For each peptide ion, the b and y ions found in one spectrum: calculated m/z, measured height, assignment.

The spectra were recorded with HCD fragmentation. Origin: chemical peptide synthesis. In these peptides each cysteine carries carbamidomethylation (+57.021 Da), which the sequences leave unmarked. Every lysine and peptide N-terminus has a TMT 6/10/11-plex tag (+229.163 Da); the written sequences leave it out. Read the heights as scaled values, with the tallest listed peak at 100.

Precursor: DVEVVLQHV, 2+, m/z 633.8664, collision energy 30
(1012.588 82) (b7), (884.529 48) (b6), (771.445 63) (b5), (672.377 35) (b4), (595.356 3) (y5), (575.327 77) (b8++), (573.308 15) (b3), (496.288 10) (y4), (444.266 3) (b2), (383.204 8) (y3)
(345.197 4) (b1), (255.145 100) (y2)

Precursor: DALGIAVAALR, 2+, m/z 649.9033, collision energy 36
(1124.688 3) (b10), (1011.604 11) (b9), (954.609 21) (y10), (940.567 11) (b8), (883.572 9) (y9), (869.529 12) (b7), (770.461 48) (b6), (713.467 4) (y7), (699.424 22) (b5), (600.383 12) (y6)
(586.340 27) (b4), (529.318 25) (b3), (430.277 8) (y4), (416.234 46) (b2), (359.240 6) (y3), (345.197 72) (b1), (288.203 6) (y2), (175.119 100) (y1)

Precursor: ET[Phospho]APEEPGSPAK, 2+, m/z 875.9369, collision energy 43
(1211.647 1) (y10), (1140.610 12) (y9), (914.514 6) (y7), (785.472 72) (y6), (688.419 11) (y5), (631.398 18) (y4), (544.366 100) (y3), (540.227 7) (b2), (447.313 11) (y2), (376.276 69) (y1)
(359.213 65) (b1)

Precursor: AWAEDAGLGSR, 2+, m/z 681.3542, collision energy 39
(1187.589 6) (b10), (1100.557 3) (b9), (1061.501 19) (y10), (1043.536 5) (b8), (930.452 30) (b7), (875.422 15) (y9), (873.430 9) (b6), (804.385 7) (y8), (802.393 49) (b5), (687.366 12) (b4)
(675.342 14) (y7), (560.315 100) (y6), (558.324 13) (b3), (489.278 7) (y5), (487.287 18) (b2), (432.257 3) (y4), (319.172 5) (y3), (301.207 47) (b1), (262.151 3) (y2), (175.119 28) (y1)

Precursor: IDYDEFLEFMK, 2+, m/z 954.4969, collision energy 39
(1565.740 9) (y10), (1532.718 4) (b10), (1450.713 12) (y9), (1401.678 13) (b9), (1287.649 10) (y8), (1254.609 39) (b8), (1172.622 17) (y7), (1125.567 24) (b7), (1043.580 13) (y6), (1012.482 48) (b6)
(896.511 23) (y5), (865.414 50) (b5), (783.427 29) (y4), (736.371 87) (b4), (654.385 54) (y3), (621.345 14) (b3), (507.316 36) (y2), (458.281 100) (b2), (376.276 66) (y1), (343.254 33) (b1)

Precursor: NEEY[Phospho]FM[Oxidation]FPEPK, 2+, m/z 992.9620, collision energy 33
(1512.596 7) (b9), (1383.626 2) (y8), (1286.500 8) (b7), (1139.432 7) (b6), (846.492 12) (y5), (845.328 13) (b4), (699.424 43) (y4), (602.298 14) (b3), (473.328 100) (y2), (473.256 16) (b2)
(376.276 10) (y1), (344.213 14) (b1)

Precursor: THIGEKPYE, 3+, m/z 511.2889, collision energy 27
(951.498 7) (y6), (894.477 2) (y5), (767.425 2) (b5), (765.434 4) (y4), (581.361 2) (b3), (562.845 100) (b6++), (532.795 6) (y7++), (468.277 36) (b2), (408.177 49) (y3), (384.216 13) (b5++)
(383.221 2) (y4++), (331.218 2) (b1), (319.695 9) (b4++), (311.124 9) (y2), (291.184 6) (b3++), (234.642 7) (b2++), (148.060 2) (y1)